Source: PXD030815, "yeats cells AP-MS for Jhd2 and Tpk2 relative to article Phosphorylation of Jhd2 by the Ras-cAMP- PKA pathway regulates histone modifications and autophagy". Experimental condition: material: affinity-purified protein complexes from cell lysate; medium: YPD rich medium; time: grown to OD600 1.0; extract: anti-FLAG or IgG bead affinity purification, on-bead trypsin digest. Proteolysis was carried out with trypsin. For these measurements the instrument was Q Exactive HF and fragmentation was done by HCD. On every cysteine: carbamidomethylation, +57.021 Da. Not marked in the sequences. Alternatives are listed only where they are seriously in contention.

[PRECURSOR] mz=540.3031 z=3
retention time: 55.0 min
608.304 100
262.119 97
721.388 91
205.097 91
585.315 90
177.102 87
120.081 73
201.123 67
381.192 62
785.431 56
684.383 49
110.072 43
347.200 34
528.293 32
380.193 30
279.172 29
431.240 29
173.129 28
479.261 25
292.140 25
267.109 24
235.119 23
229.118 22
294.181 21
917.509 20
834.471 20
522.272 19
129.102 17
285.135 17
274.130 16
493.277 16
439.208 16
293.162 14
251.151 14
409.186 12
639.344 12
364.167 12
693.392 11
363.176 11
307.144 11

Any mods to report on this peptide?
No, nothing to report.

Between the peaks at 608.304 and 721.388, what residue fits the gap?
Here the gap is 113.084, a match for leucine or isoleucine (L/I) with its residue mass of 113.084.

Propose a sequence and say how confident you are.
DLIHEIITVGPHFK (almost certain)

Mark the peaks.
y2 294.181
y3 431.240
y4 528.293
y5 585.315
y5++ 293.162
y6 684.383
y7 785.431
b2 229.118
b4 479.261
b5 608.304
b6 721.388
b7 834.471
y1-H2O 129.102
b8-H2O 917.509
a2 201.123
a6 693.392
int PH 235.119
int IH 251.151
int HE 267.109
int HF 285.135
int GPH 292.140
int IHE 380.193
int GPHF 439.208
int LIHE 493.277
imm. H 110.072
imm. F 120.081

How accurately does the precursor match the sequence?
Against the calculated m/z of 540.3032, the error is -0.3 ppm.

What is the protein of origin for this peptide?
Large ribosomal subunit protein uL30A (RPL7A, P05737), residues 183 to 196 (not unique: other genes encoding it, 1).

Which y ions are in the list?
y2, y3, y4, y5, y6 and y7.

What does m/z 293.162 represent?
That's y5++ at m/z 293.162, in other words the last 5 residues (GPHFK), charge 2+.